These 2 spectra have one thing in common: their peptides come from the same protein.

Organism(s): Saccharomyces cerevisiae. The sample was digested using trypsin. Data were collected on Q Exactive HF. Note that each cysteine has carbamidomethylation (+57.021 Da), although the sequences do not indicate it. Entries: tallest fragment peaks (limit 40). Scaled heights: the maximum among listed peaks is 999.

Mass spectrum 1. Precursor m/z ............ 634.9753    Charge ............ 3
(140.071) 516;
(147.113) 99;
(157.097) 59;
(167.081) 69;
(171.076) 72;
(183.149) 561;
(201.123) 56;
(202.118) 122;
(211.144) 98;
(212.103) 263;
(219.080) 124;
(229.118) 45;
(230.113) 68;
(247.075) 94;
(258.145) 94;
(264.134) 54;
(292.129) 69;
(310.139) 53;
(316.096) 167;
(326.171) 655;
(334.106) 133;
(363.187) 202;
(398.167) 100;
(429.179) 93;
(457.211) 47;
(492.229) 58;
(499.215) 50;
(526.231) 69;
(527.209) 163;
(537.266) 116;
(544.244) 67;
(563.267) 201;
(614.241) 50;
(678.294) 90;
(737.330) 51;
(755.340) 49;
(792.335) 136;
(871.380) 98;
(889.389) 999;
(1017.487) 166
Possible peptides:
* QTPIDMSLKPNDAESEK, probability 99%
Annotated peaks:
147.113 → y1
363.187 → y3
492.229 → y4
563.267 → y5
678.294 → y6
792.335 → y7
889.389 → y8
1017.487 → y9
230.113 → b2
258.145 → y2-H2O
871.380 → y8-H2O
212.103 → b2-H2O
310.139 → b3-NH3
537.266 → b5-H2O
755.340 → b7-H2O
202.118 → a2
183.149 → PI-CO internal
201.123 → SL internal
211.144 → PI internal
219.080 → MS internal
229.118 → ID internal
247.075 → DM internal
316.096 → DMS-H2O internal
326.171 → PID internal
334.106 → DMS internal
398.167 → PNDA internal
457.211 → PIDM internal
527.209 → PNDAE internal
544.244 → PIDMS internal
614.241 → PNDAES internal

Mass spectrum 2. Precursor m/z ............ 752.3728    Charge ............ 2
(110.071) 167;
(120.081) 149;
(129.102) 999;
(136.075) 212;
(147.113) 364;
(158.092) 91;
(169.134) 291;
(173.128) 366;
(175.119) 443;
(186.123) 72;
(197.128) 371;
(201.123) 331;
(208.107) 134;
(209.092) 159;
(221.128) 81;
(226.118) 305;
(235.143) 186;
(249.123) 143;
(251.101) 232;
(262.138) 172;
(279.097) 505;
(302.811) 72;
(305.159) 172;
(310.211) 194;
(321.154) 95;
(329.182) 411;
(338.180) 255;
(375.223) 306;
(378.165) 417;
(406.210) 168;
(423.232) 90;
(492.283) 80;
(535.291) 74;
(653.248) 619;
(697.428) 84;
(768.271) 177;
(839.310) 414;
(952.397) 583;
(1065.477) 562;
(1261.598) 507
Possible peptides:
* KNPVILADACCSR, probability 99%
Annotated peaks:
175.119 → y1
653.248 → y5
768.271 → y6
839.310 → y7
952.397 → y8
1065.477 → y9
1261.598 → y11
158.092 → y1-NH3
226.118 → b2-NH3
310.211 → PVI internal

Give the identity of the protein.
Pyruvate decarboxylase isozyme 1 (PDC1, P06169).

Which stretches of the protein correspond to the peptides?
QTPIDMSLKPNDAESEK (182-198), KNPVILADACCSR (212-224).

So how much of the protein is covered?
Sequence coverage is 5% (30 of 563 residues).